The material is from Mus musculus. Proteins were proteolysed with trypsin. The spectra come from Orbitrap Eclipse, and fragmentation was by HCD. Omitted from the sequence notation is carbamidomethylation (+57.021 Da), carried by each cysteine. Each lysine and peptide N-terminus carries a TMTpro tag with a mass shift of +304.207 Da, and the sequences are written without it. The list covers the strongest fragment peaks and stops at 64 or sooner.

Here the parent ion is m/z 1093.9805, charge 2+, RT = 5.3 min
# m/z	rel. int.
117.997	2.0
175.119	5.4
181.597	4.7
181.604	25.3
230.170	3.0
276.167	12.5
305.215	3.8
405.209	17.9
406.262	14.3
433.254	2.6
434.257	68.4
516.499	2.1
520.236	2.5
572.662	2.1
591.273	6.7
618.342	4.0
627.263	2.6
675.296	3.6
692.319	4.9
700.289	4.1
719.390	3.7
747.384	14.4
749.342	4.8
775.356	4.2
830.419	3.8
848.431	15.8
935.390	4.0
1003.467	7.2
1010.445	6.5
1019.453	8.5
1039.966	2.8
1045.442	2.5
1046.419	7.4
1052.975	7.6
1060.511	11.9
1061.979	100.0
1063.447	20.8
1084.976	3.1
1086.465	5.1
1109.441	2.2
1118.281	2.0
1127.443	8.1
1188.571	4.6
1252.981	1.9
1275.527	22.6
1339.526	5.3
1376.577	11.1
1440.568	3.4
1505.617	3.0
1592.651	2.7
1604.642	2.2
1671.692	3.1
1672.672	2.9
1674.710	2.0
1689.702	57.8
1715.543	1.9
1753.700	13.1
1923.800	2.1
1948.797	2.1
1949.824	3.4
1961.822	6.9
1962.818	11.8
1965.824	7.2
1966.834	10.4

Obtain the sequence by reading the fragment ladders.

The precursor at m/z 1093.9805, charge 2+, has a neutral mass of 2185.946 Da.

y series, reading in from the C-terminus, initial value water plus a proton (19.018):
y1 175.119: +156.101 = R
y2 276.167: +101.048 = T
y3 405.209: +129.042 = E
y4 520.236: +115.027 = D
y5 591.273: +71.037 = A
y6 692.319: +101.046 = T
y 1127.443: +435.124 = an unresolved gap
y 1339.526: +212.083 = a gap that fits D + P (order open)
y 1440.568: +101.042 = T
y 1753.700: +313.132 = an unresolved gap
End of the y ladder to MH+: 433.25 = E with the terminal +304.21

b series, read from the N-terminus, beginning at a proton (1.007):
b1 434.257: +433.250 = E with the terminal +304.21
b3 618.342: +184.085 = a gap that fits P + S (order open)
b4 747.384: +129.042 = E
b5 848.431: +101.047 = T
b7 1060.511: +212.080 = a gap that fits D + P (order open)
b8 1188.571: +128.060 = Q

Joining the ladders at b 1188.571 and y 692.319: 307.07 = a gap that fits C(+57.02) + M(+15.99) (order open)

So far the sequence reads E<184.085>ET<212.080>Q<307.07>TADETR, with masses in place of the unread parts.

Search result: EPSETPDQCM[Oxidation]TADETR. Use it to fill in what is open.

PS accounts for the 184.085 gap (calc. 184.085).
PD accounts for the 212.080 gap (calc. 212.080).
C[Carbamidomethyl]M[Oxidation] accounts for the 307.07 gap (calc. 307.066).
Peptide mass: 2185.943 Da (calculated).

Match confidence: confident, 99%
Annotated peaks: y1 +R at 175.119; y2 +T at 276.167; y3 +E at 405.209; y4 +D at 520.236; y5 +A at 591.273; y6 +T at 692.319; y9 +QCM[Oxidation] at 1127.443; y11 +PD at 1339.526; y12 +T at 1440.568; y15 +PSE at 1753.700; b1 +E at 434.257; b3 +PS at 618.342; b4 +E at 747.384; b5 +T at 848.431; b7 +PD at 1060.511; b8 +Q at 1188.571; y6-NH3 at 675.296; y7-CH4SO at 775.356; y8-CH4SO at 935.390; y9-CH4SO at 1063.447; y9-H2O at 1109.441; y11-CH4SO at 1275.527; y12-CH4SO at 1376.577; y13-CH4SO at 1505.617; y14-CH4SO at 1592.651; y15-CH4SO at 1689.702; b5-H2O at 830.419; a1 at 406.262; a4 at 719.390; parent-CH4SO^2 at 1061.979; parent-H2O^2 at 1084.976; internal-PSETPD at 627.263; whole tag at 305.215